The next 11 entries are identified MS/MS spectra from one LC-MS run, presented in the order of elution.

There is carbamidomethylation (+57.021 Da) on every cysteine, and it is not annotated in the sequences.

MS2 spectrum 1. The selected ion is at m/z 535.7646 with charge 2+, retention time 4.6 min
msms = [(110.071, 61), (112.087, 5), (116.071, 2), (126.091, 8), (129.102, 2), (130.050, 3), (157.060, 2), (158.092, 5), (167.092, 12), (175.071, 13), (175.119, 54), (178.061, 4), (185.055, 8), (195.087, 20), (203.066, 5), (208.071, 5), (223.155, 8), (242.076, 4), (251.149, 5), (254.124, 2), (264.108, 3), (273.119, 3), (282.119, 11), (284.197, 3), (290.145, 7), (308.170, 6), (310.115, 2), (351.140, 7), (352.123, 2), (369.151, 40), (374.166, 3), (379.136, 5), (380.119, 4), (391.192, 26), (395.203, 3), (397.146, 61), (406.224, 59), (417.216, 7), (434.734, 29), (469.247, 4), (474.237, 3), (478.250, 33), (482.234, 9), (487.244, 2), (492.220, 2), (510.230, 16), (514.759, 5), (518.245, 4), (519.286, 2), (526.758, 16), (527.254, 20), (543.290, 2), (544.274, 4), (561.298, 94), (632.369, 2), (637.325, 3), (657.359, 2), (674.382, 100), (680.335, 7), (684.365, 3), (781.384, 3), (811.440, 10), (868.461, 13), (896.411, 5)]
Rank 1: DSGHIK[+42.0106]TDR [near certain]
Precursor mass error: -0.5 ppm | Order not shown by the fragments: none
Annotation:
110.071,immonium H
112.087,immonium R-NH3
126.091,immonium K(ac)-NH3
158.092,y1-NH3+
167.092,internal-GH-CO
175.071,a2+
175.119,y1+
185.055,b2-H2O+
195.087,internal-GH
203.066,b2+
223.155,internal-HI-CO
242.076,b3-H2O+
251.149,internal-HI
264.108,internal-SGH-H2O
273.119,y2-NH3+
282.119,internal-SGH
284.197,internal-IK[+42.0106]
290.145,y2+
308.170,internal-GHI
369.151,a4+
374.166,y3-NH3+
379.136,b4-H2O+
391.192,y3+
395.203,internal-SGHI
397.146,b4+
406.224,y6++
434.734,y7++
469.247,y8-H2O++
478.250,y8++
482.234,a5+
492.220,b5-H2O+
510.230,b5+
526.758,precursor-H2O++
527.254,precursor-NH3++
543.290,y4-H2O+
544.274,y4-NH3+
561.298,y4+
657.359,y5-NH3+
674.382,y5+
680.335,b6+
781.384,b7+
811.440,y6+
868.461,y7+
896.411,b8+

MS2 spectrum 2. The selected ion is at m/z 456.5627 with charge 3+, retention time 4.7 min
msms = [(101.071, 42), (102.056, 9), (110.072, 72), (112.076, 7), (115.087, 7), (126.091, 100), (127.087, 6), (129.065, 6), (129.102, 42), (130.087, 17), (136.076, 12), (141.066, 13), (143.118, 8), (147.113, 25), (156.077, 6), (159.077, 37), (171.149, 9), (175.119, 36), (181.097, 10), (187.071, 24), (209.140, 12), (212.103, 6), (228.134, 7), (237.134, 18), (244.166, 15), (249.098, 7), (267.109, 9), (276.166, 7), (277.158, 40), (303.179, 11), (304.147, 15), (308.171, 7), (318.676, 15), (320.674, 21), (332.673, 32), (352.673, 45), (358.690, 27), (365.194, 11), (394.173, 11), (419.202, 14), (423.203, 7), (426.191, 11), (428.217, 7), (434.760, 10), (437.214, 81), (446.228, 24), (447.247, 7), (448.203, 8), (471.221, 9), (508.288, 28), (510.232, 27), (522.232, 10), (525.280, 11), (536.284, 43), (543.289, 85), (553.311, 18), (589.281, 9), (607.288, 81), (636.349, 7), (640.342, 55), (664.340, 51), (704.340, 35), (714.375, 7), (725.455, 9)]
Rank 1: K[+42.0106]EHVQPPSM[+15.9949]TR [near certain]
Precursor mass error: -0.0 ppm | Order not shown by the fragments: K1-H3
Annotation:
101.071,immonium Q
102.056,immonium E
110.072,immonium H
126.091,immonium K(ac)-NH3
143.118,a1+
175.119,y1+
212.103,y3++
276.166,y2+
304.147,y5++
320.674,y6-CH4SO++
332.673,b5++
352.673,y6++
365.194,internal-HVQ
419.202,b3-H2O+
423.203,y3+
437.214,b3+
508.288,a4+
510.232,y4+
536.284,b4+
543.289,y5-CH4SO+
589.281,y5-H2O+
607.288,y5+
636.349,a5+
640.342,y6-CH4SO+
664.340,b5+
704.340,y6+

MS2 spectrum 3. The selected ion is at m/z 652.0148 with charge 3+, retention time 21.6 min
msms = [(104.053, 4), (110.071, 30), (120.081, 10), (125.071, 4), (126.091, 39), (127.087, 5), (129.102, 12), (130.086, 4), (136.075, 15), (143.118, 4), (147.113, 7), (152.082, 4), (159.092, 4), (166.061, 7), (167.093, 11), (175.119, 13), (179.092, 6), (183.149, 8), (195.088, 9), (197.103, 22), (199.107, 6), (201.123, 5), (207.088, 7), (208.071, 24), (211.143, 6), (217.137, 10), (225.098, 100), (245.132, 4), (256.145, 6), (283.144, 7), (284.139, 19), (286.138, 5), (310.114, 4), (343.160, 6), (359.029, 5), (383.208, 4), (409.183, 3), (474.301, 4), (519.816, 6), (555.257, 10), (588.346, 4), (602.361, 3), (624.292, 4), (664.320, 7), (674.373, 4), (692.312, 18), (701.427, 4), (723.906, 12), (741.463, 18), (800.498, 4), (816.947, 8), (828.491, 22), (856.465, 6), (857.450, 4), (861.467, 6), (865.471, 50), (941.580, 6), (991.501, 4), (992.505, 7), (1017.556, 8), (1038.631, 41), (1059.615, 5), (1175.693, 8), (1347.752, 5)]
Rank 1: SHPWVGDHPLSPK[+42.0106]SVIR [near certain]
Precursor mass error: +0.3 ppm | Order not shown by the fragments: S1-H2, P12-K13, S14-I16
Annotation:
110.071,immonium H
126.091,immonium K(ac)-NH3
143.118,immonium K(ac)
159.092,immonium W
175.119,y1+
183.149,internal-PL-CO
197.103,a2+
201.123,internal-LS
207.088,b2-H2O+
211.143,internal-PL
225.098,b2+
256.145,internal-PW-CO
284.139,internal-PW
310.114,internal-GDH
383.208,internal-PWV
409.183,internal-VGDH
474.301,y4+
519.816,y9++
555.257,internal-PWVGD
588.346,y10++
664.320,b6+
674.373,y12++
692.312,internal-PWVGDH
723.906,y13++
741.463,y6+
816.947,y14++
828.491,y7+
856.465,y15-H2O++
865.471,y15++
941.580,y8+
1038.631,y9+
1175.693,y10+
1347.752,y12+

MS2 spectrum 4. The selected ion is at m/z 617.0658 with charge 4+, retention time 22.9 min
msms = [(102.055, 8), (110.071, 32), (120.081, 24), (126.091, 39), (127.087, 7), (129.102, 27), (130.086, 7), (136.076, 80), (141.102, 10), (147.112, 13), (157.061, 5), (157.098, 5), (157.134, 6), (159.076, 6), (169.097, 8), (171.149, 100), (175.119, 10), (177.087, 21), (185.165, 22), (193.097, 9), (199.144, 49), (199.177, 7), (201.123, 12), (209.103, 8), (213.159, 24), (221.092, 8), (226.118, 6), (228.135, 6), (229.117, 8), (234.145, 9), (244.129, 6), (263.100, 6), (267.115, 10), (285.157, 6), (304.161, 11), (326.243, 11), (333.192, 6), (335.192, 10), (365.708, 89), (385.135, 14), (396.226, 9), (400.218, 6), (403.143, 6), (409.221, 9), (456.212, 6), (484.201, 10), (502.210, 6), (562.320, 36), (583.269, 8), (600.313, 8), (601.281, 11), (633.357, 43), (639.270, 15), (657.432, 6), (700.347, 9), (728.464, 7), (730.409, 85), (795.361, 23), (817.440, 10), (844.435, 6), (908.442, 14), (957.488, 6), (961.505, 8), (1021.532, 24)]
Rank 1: VVEGTDVVDKIEGYGSSPAGK[+42.0106]TSK [very likely]
Precursor mass error: +0.3 ppm | Order not shown by the fragments: E3-D6, V8-S16, G20-K21
Annotation:
102.055,immonium E
126.091,immonium K(ac)-NH3
129.102,y1-H2O+
130.086,y1-NH3+
136.076,immonium Y
141.102,internal-PA-CO
147.112,y1+
159.076,internal-GT
169.097,internal-PA
171.149,a2+
193.097,internal-GY-CO
199.144,b2+
201.123,internal-VE-CO
221.092,internal-GY
226.118,internal-PAG
228.135,internal-GK[+42.0106]
229.117,internal-VE
234.145,y2+
244.129,internal-DK
335.192,y3+
365.708,y7++
396.226,internal-PAGK[+42.0106]
400.218,y8-H2O++
403.143,internal-EGTD
409.221,y8++
562.320,y5+
583.269,b6-H2O+
601.281,b6+
633.357,y6+
700.347,b7+
730.409,y7+
817.440,y8+
908.442,b18-NH3++

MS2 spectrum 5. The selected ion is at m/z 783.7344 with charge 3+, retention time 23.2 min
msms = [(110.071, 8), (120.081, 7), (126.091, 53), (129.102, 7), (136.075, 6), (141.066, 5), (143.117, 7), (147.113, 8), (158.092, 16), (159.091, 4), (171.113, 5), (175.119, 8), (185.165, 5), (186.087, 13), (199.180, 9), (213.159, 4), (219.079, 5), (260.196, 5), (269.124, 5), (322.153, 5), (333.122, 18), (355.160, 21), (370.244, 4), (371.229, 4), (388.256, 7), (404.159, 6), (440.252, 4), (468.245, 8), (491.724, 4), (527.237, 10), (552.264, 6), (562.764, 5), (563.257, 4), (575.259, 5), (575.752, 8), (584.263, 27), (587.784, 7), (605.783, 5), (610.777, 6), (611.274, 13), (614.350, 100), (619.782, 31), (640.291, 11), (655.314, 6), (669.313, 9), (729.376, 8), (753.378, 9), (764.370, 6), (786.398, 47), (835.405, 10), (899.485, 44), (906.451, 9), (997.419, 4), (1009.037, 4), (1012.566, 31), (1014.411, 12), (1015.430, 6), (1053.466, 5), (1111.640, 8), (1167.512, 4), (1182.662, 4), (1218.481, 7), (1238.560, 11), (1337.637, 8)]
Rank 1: NAM[+15.9949]AGLDHGGGK[+42.0106]AVIIGDPEQIK [near certain]
Precursor mass error: +0.8 ppm | Order not shown by the fragments: N1-A2, G5-G11, P19-E20
Annotation:
110.071,immonium H
126.091,immonium K(ac)-NH3
129.102,y1-H2O+
143.117,immonium K(ac)
147.113,y1+
158.092,a2+
171.113,internal-GL
185.165,internal-VI-CO
186.087,b2+
213.159,internal-VI
219.079,internal-AM[+15.9949]
260.196,y2+
269.124,b3-CH4SO+
333.122,b3+
355.160,internal-PEQ
370.244,y3-H2O+
371.229,y3-NH3+
388.256,y3+
404.159,b4+
468.245,internal-PEQI
575.259,b12-H2O++
575.752,b12-NH3++
584.263,b12++
610.777,b13-H2O++
611.274,b13-NH3++
614.350,y5+
619.782,b13++
669.313,b14++
729.376,y6+
786.398,y7+
899.485,y8+
997.419,b11+
1009.037,y20++
1012.566,y9+
1111.640,y10+
1167.512,b12+
1182.662,y11+
1238.560,b13+
1337.637,b14+

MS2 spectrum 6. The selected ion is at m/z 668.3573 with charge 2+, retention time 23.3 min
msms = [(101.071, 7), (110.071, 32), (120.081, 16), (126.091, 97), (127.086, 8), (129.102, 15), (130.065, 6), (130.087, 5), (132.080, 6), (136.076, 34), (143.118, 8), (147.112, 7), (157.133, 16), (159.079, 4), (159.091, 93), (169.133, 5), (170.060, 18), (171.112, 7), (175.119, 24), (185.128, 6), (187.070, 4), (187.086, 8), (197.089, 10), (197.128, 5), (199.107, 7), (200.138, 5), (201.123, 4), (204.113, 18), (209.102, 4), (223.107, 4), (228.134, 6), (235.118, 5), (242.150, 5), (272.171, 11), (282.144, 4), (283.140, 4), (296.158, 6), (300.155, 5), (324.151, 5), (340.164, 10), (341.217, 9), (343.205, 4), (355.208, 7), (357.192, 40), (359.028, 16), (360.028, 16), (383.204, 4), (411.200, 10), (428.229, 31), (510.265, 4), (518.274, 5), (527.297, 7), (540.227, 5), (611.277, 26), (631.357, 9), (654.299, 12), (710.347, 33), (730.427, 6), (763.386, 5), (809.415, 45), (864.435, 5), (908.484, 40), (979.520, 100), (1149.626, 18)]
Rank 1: WK[+42.0106]AVVVGSYER [near certain]
Precursor mass error: +1.3 ppm | Order not shown by the fragments: G7-E10
Annotation:
126.091,immonium K(ac)-NH3
136.076,immonium Y
143.118,immonium K(ac)
159.091,immonium W
171.112,internal-AV
175.119,y1+
242.150,internal-K[+42.0106]A
340.164,b2-NH3+
341.217,internal-K[+42.0106]AV
357.192,b2+
411.200,b3-NH3+
428.229,b3+
527.297,b4+
611.277,y5+
710.347,y6+
809.415,y7+
908.484,y8+
979.520,y9+
1149.626,y10+

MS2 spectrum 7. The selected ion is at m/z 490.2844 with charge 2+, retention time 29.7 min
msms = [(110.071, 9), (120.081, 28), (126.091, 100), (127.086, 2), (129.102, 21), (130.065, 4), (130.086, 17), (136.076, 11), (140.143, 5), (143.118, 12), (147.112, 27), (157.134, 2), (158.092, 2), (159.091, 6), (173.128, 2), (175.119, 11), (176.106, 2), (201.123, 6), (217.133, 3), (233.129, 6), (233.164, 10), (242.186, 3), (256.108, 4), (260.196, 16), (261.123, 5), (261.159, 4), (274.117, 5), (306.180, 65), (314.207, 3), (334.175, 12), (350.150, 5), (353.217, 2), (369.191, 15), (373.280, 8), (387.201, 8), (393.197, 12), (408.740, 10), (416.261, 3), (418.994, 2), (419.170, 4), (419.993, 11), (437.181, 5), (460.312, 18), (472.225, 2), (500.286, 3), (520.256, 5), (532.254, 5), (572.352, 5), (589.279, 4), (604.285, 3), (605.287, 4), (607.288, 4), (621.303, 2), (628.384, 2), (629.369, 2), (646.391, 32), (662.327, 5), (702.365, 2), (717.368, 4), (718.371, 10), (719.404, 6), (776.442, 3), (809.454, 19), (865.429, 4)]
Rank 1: K[+42.0106]YWSLLK [near certain]
Precursor mass error: +0.4 ppm | Order not shown by the fragments: none
Annotation:
126.091,immonium K(ac)-NH3
129.102,y1-H2O+
130.086,y1-NH3+
136.076,immonium Y
143.118,a1+
147.112,y1+
159.091,immonium W
173.128,internal-SL-CO
201.123,internal-SL
242.186,y2-H2O+
256.108,internal-WS-H2O
260.196,y2+
274.117,internal-WS
306.180,a2+
314.207,internal-SLL
334.175,b2+
350.150,internal-YW
369.191,internal-WSL-H2O
373.280,y3+
387.201,internal-WSL
419.170,internal-YWS-H2O
437.181,internal-YWS
460.312,y4+
500.286,internal-WSLL
520.256,b3+
589.279,b4-H2O+
607.288,b4+
628.384,y5-H2O+
629.369,y5-NH3+
646.391,y5+
702.365,b5-H2O+
809.454,y6+

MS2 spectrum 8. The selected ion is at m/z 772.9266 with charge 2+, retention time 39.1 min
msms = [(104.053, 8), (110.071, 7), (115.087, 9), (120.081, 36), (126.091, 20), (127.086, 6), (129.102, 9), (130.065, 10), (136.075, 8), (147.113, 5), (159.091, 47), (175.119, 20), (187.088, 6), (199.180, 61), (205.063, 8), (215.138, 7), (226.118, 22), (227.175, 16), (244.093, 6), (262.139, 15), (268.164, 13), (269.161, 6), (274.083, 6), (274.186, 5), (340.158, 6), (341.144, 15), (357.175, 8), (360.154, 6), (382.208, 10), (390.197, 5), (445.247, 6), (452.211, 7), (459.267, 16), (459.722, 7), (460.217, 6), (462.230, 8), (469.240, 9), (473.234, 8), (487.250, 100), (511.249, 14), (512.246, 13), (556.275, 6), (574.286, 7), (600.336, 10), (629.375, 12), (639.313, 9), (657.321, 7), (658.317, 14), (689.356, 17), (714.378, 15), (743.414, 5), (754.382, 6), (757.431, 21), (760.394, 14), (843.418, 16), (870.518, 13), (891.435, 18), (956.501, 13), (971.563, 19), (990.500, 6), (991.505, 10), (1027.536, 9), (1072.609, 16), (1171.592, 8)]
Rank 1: [-17.0265]-QTFLTTLQK[+42.0106]GQVR [near certain]
Precursor mass error: +1.8 ppm | Order not shown by the fragments: Q1-F3, G10-Q11
Annotation:
120.081,immonium F
126.091,immonium K(ac)-NH3
175.119,y1+
274.186,y2+
360.154,b3+
445.247,a4+
459.267,y4+
473.234,b4+
556.275,b5-H2O+
574.286,b5+
629.375,y5+
657.321,b6-H2O+
757.431,y6+
870.518,y7+
971.563,y8+
1072.609,y9+

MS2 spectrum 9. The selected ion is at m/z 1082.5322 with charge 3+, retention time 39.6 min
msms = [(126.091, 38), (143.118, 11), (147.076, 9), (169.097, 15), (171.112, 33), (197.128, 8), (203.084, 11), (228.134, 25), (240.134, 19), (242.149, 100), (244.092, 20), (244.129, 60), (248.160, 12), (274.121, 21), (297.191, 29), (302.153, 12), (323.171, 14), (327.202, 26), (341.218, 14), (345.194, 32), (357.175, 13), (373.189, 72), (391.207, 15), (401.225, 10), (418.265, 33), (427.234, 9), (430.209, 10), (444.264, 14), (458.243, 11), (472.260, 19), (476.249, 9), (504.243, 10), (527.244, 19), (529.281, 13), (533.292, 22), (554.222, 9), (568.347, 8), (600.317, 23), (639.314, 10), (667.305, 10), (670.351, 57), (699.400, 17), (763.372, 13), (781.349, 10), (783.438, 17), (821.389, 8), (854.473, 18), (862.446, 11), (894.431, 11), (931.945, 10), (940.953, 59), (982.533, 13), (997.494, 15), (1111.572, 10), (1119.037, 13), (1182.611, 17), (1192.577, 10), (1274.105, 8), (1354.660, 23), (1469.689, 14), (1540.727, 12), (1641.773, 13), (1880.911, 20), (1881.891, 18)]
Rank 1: VAAMVGK[+42.0106]YFGGELPAATADGDAEQAIHDGLTK [near certain]
Precursor mass error: +1.1 ppm | Order not shown by the fragments: V1-A2, G10-E12, P14-A16, G20-D21, G29-L30, T31-K32
Annotation:
126.091,immonium K(ac)-NH3
143.118,a2+
169.097,internal-PA
171.112,b2+
203.084,internal-AM
228.134,internal-GK[+42.0106]
240.134,internal-PAA
242.149,b3+
244.092,internal-GGE
244.129,internal-AAT
248.160,y2+
274.121,internal-AAM
302.153,internal-AMV
327.202,internal-VGK[+42.0106]
345.194,a4+
357.175,internal-GGEL
373.189,b4+
418.265,y4+
444.264,a5+
458.243,internal-MVGK[+42.0106]
472.260,b5+
527.244,internal-PAATAD
529.281,b6+
533.292,y5+
670.351,y6+
783.438,y7+
821.389,y16++
854.473,y8+
862.446,b8+
931.945,y19-H2O++
940.953,y19++
982.533,y9+
997.494,y20++
1111.572,y10+
1119.037,y23++
1182.611,y11+
1192.577,y24++
1274.105,y25++
1354.660,y13+
1469.689,y14+
1540.727,y15+
1641.773,y16+
1880.911,y19+

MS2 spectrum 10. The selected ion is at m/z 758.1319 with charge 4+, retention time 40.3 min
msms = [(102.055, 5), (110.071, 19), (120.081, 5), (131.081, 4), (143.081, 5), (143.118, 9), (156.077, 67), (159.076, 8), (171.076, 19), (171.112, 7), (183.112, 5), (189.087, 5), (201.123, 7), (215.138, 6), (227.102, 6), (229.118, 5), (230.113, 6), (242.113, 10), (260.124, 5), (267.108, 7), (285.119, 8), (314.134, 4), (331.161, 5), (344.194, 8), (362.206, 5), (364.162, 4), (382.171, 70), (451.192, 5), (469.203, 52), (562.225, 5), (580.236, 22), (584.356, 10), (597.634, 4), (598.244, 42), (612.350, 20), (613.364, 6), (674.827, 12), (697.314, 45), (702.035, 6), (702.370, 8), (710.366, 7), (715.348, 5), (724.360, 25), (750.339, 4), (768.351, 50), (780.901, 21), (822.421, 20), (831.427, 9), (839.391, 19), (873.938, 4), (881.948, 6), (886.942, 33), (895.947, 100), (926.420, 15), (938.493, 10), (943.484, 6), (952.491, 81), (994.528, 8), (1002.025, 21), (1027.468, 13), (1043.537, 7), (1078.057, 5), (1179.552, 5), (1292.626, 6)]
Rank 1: ITFLHPK[+42.0106]DCHGVLTELVTSAAVESPEH [near certain]
Precursor mass error: +0.7 ppm | Order not shown by the fragments: I1-T2, L4-H5, P6-D8, C9-G11
Annotation:
102.055,immonium E
110.071,immonium H
120.081,immonium F
131.081,internal-SA-CO
143.081,internal-AA
143.118,immonium K(ac)
156.077,y1+
159.076,internal-SA
171.076,internal-TS-H2O
171.112,internal-AV
183.112,internal-VT-H2O
189.087,internal-TS
201.123,internal-VT
215.138,b2+
227.102,internal-PE
229.118,internal-VE
230.113,internal-SAA
242.113,internal-TSA-H2O
260.124,internal-TSA
267.108,y2-H2O+
285.119,y2+
314.134,internal-ESP
331.161,internal-TSAA
344.194,b3-H2O+
362.206,b3+
364.162,y3-H2O+
382.171,y3+
451.192,y4-H2O+
469.203,y4+
580.236,y5-H2O+
584.356,a5+
597.634,b15+++
598.244,y5+
612.350,b5+
674.827,b11++
697.314,y6+
702.035,b18+++
702.370,b18+++ M+1
715.348,b12-H2O++
724.360,b12++
750.339,y7-H2O+
768.351,y7+
780.901,b13++
822.421,b14-H2O++
831.427,b14++
839.391,y8+
886.942,b15-H2O++
895.947,b15++
926.420,y9+
943.484,b16-H2O++
952.491,b16++
994.528,b8+
1002.025,b17++
1027.468,y10+
1043.537,b18-H2O++

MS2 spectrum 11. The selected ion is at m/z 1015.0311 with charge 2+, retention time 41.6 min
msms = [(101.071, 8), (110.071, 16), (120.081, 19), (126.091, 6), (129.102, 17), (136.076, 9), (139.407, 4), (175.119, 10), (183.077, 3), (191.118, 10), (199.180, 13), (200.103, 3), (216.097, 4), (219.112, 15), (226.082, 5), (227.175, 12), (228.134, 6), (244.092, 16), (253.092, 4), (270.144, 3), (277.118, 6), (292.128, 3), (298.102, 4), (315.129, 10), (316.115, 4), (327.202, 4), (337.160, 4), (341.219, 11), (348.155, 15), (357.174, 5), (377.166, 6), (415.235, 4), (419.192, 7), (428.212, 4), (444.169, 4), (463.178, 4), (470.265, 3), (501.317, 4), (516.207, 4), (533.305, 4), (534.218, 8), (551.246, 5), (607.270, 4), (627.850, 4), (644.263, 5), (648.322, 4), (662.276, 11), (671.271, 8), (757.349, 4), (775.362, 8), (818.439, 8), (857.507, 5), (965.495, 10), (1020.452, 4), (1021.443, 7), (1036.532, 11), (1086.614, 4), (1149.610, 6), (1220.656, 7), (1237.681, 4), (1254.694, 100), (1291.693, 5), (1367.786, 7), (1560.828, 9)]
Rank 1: AFEADQIPATQWK[+42.0106]NVLR [near certain]
Precursor mass error: +2.4 ppm | Order not shown by the fragments: A1-F2, P8-A9, T10-Q11, W12-K13, N14-L16
Annotation:
101.071,immonium Q
120.081,immonium F
126.091,immonium K(ac)-NH3
175.119,y1+
191.118,a2+
216.097,internal-DQ-CO
219.112,b2+
244.092,internal-DQ
270.144,internal-PAT
277.118,internal-FE
298.102,internal-EAD-H2O
315.129,internal-ADQ
316.115,internal-EAD
327.202,internal-NVL
348.155,b3+
357.174,internal-DQI
419.192,b4+
428.212,internal-ADQI
444.169,internal-EADQ
463.178,internal-FEAD
501.317,y4+
516.207,b5-H2O+
534.218,b5+
627.850,y10++
644.263,b6-H2O+
662.276,b6+
757.349,b7-H2O+
775.362,b7+
857.507,y6+
1086.614,y8+
1237.681,y10-NH3+
1254.694,y10+
1367.786,y11+

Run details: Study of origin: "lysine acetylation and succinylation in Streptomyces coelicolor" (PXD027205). Taxon: Streptomyces coelicolor. Mycelium from TSB with 50 mM glucose was lysed in urea buffer with deacetylase inhibitors, TCA-precipitated and trypsin-digested. Acetyl- or succinyl-lysine peptides were enriched with antibody beads and run by nanoLC-MS/MS, data-dependent top 20, on a Q Exactive Orbitrap. The sample: strain: M145; material: mycelium cells; medium: TSB with 50 mM glucose; time: log phase, 2 days. Proteolytic enzyme: trypsin. Fragmentation: HCD; instrument: Q Exactive HF-X.